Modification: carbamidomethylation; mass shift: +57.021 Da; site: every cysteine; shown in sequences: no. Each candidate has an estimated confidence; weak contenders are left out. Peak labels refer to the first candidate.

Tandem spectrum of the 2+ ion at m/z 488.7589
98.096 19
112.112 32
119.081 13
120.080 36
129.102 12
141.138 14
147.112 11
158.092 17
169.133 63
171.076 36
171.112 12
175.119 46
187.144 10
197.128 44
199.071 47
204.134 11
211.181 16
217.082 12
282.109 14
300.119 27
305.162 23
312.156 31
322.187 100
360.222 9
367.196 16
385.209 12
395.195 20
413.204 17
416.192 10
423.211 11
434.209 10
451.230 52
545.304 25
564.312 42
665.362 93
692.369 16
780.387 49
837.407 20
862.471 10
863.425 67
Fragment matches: y(1) +R 175.12; y(2) +F 322.19; y(3) +E 451.23; y(4) +I 564.31; y(5) +T 665.36; y(6) +D 780.39; y(7) +G 837.41; b(2) +[Delta:H(2)C(2)]-IG 197.13; b(3) +D 312.16; b(4) +T 413.20; y(1)-NH3 158.09; y(2)-NH3 305.16; b(4)-H2O 395.20; a(1) 112.11; a(2) 169.13; a(4) 385.21; internal DT-H2O 199.07; internal DT 217.08; F immonium 120.08
Proposed sequence: [Delta:H(2)C(2)]-IGDTIEFR
Conf.: fairly high, 85%
Lower-ranked matches: something unlisted, very low, 15%
Precursor mass error: +0.7 ppm
Matched intensity: 67%
Species: Mus musculus
Neutral mass: 975.503 Da
Stretches of unproven order: none

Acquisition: The sample was taken from Mus musculus. Sample details: material: cerebral cortex; treatment: naive (no nerve injury); fraction: 5. enzyme=trypsin. Precursors were fragmented using HCD; instrument: Orbitrap Fusion.